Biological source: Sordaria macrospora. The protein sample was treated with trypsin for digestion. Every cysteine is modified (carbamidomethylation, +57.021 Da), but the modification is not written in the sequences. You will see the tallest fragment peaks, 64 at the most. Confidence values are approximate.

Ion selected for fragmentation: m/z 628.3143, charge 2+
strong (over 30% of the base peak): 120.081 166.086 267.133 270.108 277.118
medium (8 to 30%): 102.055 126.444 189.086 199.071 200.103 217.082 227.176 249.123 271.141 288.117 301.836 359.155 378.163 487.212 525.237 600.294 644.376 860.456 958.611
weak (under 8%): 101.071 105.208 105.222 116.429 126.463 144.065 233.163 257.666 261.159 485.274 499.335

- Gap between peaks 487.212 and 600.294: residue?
  That is a gap of 113.082, so it matches leucine or isoleucine (L/I) (residue mass 113.084).

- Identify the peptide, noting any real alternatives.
  DTAAQILFETF, 0.99

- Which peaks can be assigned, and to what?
  y1 166.09, y2 267.13, b2 217.08, b3 288.12, b4 359.16, b5 487.21, b6 600.29, b8 860.46, y2-H2O 249.12, y3-H2O 378.16, y4-H2O 525.24, b2-H2O 199.07, b3-H2O 270.11, a2 189.09, internal AQ 200.10, internal IL 227.18, internal LF-CO 233.16, internal LF 261.16, internal AAQ 271.14, internal FE 277.12, immonium Q 101.07, immonium E 102.06, immonium F 120.08

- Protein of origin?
  Actin-like protein (SMACR_07827, A0A8S8ZSI6), residues 120 to 130.

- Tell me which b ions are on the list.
  b2, b3, b4, b5, b6 and b8.